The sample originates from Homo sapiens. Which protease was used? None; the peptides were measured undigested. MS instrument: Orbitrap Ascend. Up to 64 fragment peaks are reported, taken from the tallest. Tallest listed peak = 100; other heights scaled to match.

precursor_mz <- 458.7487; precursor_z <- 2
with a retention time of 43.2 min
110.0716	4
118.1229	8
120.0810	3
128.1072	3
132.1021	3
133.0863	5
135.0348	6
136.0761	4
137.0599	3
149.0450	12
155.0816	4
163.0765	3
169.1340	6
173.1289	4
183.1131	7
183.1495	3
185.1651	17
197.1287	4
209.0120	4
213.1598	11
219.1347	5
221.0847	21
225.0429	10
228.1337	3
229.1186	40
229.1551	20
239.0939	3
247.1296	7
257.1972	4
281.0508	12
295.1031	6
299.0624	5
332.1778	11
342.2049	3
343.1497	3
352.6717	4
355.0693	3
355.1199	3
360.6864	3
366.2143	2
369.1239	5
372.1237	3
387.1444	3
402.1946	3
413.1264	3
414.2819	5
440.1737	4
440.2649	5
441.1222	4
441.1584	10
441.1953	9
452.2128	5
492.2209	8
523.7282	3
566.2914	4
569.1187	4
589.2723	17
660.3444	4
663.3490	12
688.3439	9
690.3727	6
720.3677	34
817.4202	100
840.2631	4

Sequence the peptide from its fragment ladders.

Precursor neutral mass is 915.483 Da (m/z 458.7487, charge state 2+).

y ladder, starting at 19.018 for water plus a proton, read from the C-terminus:
y1 132.1021: +113.0843 = L/I
y2 229.1551: +97.0530 = P
y3 366.2143: +137.0592 = H
y5 566.2914: +200.0771 = perhaps A + E, or C + P (order unknown)
y6 663.3490: +97.0576 = P
y7 720.3677: +57.0187 = G
y8 817.4202: +97.0525 = P
Last y ion to whole peptide (MH+): 99.07 = V

b ladder, read from the N-terminal end, beginning with a proton (1.007):
b2 197.1287: +196.1214 = perhaps P + V (order unknown)
b? 688.3439: +491.2152 = a stretch that the mass alone does not identify
Interval from the last b ion to the full peptide (MH+ less H2O): 210.14 = perhaps L/I + P (order unknown)

From these steps alone: VPGP{200.0771}HPL. L stands for leucine or isoleucine, which have the same mass.

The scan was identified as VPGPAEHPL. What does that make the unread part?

200.0771 Da is AE, whose residues add up to 200.080.
Whole peptide: calculated 915.481 Da, measured 915.483.

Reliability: near certain, 99%
Annotation: 817.4202 [y(8)], 720.3677 [y(7)], 229.1551 [y(2)], 589.2723 [PGPAEH internal], 663.3490 [y(6)], 332.1778 [y(6) 2+], 688.3439 [b(7)], 169.1340 [a(2)], 452.2128 [PGPAE internal], 197.1287 [b(2)], 566.2914 [y(5)], 660.3444 [a(7)], 110.0716 [Imm-H], 360.6864 [y(7) 2+], 132.1021 [y(1)], 366.2143 [y(3)]